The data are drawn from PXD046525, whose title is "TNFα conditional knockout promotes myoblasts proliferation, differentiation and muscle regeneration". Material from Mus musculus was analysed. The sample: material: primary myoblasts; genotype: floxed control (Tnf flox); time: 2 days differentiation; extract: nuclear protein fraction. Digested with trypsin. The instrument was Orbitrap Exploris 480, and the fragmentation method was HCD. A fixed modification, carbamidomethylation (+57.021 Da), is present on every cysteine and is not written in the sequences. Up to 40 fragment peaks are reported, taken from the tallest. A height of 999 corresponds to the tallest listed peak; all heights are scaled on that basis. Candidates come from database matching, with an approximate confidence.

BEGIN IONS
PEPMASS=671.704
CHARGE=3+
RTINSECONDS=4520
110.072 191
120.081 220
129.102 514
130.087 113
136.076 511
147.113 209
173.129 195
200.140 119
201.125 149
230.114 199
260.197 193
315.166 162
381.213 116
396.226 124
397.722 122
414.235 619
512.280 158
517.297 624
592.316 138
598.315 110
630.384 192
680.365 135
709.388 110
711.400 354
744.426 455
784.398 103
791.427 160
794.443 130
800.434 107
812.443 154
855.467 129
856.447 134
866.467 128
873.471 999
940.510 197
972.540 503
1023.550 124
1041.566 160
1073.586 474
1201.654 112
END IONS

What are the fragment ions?
- y8, 873.471
- y5, 517.297
- b4, 414.235
- y1-H2O, 129.102
- y9, 972.540
- y10, 1073.586
- y7, 744.426
- b7, 711.400
- y1, 147.113
- int(TQ), 230.114
- b9, 940.510
- int(SL-CO), 173.129
- y2, 260.197
- y6, 630.384
- b3, 315.166
- y15-H2O++, 791.427
- b10, 1041.566
- b10-H2O++, 512.280
- b8, 812.443
- int(SL), 201.125
- y11-H2O++, 592.316
- y8-NH3, 856.447
- b8-H2O, 794.443
- y8-H2O, 855.467
- b4-H2O, 396.226
- b10-H2O, 1023.550
- b8-H2O++, 397.722
- y1-NH3, 130.087
- y11, 1201.654
- b6, 598.315
- y15++, 800.434

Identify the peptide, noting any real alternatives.
ADKVPSLTQTVENIGAELK - firm, 99%

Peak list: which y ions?
y1, y2, y5, y6, y7, y8, y9, y10, y11 and y15.

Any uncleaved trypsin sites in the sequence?
1 skipped, after K3.

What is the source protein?
Proton-coupled zinc antiporter SLC30A9, mitochondrial (Slc30a9, Q5IRJ6), residues 81 to 99.